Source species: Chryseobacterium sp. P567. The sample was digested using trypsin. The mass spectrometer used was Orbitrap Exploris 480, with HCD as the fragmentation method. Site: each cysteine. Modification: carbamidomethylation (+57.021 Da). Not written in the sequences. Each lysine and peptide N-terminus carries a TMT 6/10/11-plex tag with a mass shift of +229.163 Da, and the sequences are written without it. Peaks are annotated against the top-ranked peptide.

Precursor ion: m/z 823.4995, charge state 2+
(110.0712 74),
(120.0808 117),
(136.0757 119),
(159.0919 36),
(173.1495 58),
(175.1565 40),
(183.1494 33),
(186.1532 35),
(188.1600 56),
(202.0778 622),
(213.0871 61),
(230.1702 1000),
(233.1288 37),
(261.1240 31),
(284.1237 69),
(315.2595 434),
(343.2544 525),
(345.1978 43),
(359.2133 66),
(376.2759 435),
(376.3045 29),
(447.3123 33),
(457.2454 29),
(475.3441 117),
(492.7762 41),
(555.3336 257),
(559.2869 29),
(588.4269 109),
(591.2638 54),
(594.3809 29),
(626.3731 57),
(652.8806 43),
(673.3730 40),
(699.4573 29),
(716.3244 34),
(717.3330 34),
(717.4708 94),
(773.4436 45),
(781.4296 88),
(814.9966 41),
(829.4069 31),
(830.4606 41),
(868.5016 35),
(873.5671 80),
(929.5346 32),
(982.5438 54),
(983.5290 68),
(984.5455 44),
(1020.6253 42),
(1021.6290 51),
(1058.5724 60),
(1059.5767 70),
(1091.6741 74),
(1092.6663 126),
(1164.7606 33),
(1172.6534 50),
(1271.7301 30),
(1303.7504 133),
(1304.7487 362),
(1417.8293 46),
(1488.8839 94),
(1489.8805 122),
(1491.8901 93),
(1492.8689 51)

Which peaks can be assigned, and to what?
376.2759 y(1) +K | 475.3441 y(2) +V | 588.4269 y(3) +L | 717.4708 y(4) +E | 873.5671 y(6) +GV | 1020.6253 y(7) +F | 1091.6741 y(8) +A | 1303.7504 y(10) +PD | 343.2544 b(1) +L | 555.3336 b(3) +PD | 626.3731 b(4) +A | 773.4436 b(5) +F | 830.4606 b(6) +G | 929.5346 b(7) +V | 1058.5724 b(8) +E | 699.4573 y(4)-H2O | 315.2595 a(1) | 814.9966 precursor-NH3 2+ | 284.1237 int. PDA | 120.0808 Imm-F | 230.1702 intact tag | 1021.6290 y(7) M+1 | 1059.5767 b(8) M+1

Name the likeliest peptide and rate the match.
LPDAFGVELVK
Confidence: 0.99

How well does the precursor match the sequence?
Computed m/z 823.5001, giving -0.7 ppm error.

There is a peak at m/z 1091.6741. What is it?
The peak at m/z 1091.6741 belongs to y(8), i.e. the last 8 residues (AFGVELVK), charge 1+.

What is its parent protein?
Chemotaxis protein CheY (AOB46_19820, A0A0N0IUA3, Chryseobacterium indologenes), residues 56 to 66 (other genes whose proteins hold it: 1).

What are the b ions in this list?
b1, b3, b4, b5, b6, b7 and b8.